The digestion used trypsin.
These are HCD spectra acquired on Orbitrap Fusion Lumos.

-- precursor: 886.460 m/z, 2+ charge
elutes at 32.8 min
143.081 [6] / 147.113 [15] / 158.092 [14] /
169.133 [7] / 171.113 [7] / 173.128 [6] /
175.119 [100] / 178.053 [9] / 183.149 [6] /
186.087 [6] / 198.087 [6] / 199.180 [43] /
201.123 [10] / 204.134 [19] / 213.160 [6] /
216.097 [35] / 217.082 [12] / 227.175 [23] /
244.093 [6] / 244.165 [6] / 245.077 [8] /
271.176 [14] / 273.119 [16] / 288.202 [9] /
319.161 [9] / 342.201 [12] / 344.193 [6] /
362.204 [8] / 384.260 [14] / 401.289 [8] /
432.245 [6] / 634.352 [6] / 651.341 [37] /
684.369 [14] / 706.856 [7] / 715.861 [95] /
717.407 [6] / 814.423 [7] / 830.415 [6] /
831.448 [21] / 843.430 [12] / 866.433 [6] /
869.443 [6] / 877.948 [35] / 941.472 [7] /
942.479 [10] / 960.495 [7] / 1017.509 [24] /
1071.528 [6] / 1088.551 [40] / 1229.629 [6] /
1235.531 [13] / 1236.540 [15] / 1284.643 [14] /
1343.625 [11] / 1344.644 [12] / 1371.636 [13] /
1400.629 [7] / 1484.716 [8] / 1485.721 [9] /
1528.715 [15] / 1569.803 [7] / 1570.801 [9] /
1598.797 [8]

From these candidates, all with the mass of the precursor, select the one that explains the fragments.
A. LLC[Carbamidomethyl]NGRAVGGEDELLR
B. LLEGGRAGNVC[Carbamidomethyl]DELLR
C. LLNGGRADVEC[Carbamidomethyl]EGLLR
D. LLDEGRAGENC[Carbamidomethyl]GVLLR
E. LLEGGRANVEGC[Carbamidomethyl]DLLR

The answer is D. The matched b and y ions number 6 for A, 6 for B, 6 for C, 16 for D and 6 for E.

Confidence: 0.99
Fragment assignments: y1 at 175.12 | y13++ at 715.86 | a2 at 199.18 | y10 at 1088.55 | y12++ at 651.34 | int. EN-CO at 216.10 | precursor-NH3++ at 877.95 | y9 at 1017.51 | b2 at 227.18 | y7 at 831.45 | y14-NH3 at 1528.72 | y12-NH3 at 1284.64 | y1-NH3 at 158.09 | y3-NH3 at 384.26 | y2-NH3 at 271.18 | b6 at 684.37 | b13 at 1371.64 | b3 at 342.20 | int. DE-CO at 217.08 | y8-H2O at 942.48 | y2 at 288.20 | b14 M+1 at 1485.72 | int. DE at 245.08 | y3 at 401.29 | b14 at 1484.72 | y7-NH3 at 814.42 | b9 at 941.47 | y8 at 960.50 | y13-H2O++ at 706.86 | int. EN at 244.09 | y10-NH3 at 1071.53 | int. VL at 213.16 | y6 at 717.41